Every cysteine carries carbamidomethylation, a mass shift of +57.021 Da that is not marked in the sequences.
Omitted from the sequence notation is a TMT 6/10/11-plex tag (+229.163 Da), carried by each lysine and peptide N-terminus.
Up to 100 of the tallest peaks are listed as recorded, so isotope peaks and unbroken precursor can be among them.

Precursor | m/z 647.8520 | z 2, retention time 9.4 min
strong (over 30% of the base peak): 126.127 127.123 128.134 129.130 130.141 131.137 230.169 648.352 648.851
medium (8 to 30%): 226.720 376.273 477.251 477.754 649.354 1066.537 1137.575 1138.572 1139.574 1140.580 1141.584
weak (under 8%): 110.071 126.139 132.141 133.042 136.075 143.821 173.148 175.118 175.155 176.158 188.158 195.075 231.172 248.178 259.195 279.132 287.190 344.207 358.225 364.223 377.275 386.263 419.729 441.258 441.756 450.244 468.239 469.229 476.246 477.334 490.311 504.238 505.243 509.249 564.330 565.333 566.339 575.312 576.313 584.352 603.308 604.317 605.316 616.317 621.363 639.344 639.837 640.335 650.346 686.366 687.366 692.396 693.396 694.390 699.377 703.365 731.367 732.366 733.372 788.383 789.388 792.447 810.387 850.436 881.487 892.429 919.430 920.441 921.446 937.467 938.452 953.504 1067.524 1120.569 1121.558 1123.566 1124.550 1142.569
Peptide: GGCVQGMK [0.99]
Calculated mass: 1293.6939 Da
Precursor mass error: -3.4 ppm
Explained intensity: 48%
Bond coverage: 7 of 7
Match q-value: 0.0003
Precursor neutral mass: 1293.689 Da
Order not shown by the fragments: none
Marked peaks:
126.127  reporter ion
127.123  reporter ion
128.134  reporter ion
131.137  reporter ion
130.141  reporter ion
129.130  reporter ion
230.169  cleaved tag
376.273  y1
564.330  y3
504.238  b3
603.308  b4
731.367  b5
231.172  cleaved tag iso1
575.312  a4
133.042  imm(C(cam))
132.141  reporter ion iso1
377.275  y1 iso1
788.383  b6
692.396  y4
565.333  y3 iso1
576.313  a4 iso1
693.396  y4 iso1
476.246  y6^2
604.317  b4 iso1
789.388  b6 iso1
287.190  b1
919.430  b7
639.344  precursor-17^2
344.207  b2
703.365  a5
694.390  y4 iso2
259.195  a1
605.316  b4 iso2

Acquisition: Material from Arabidopsis thaliana was analysed. Recorded for this sample: material: whole seedlings. The digesting enzyme was trypsin. Acquisition details: instrument Q Exactive, fragmentation HCD.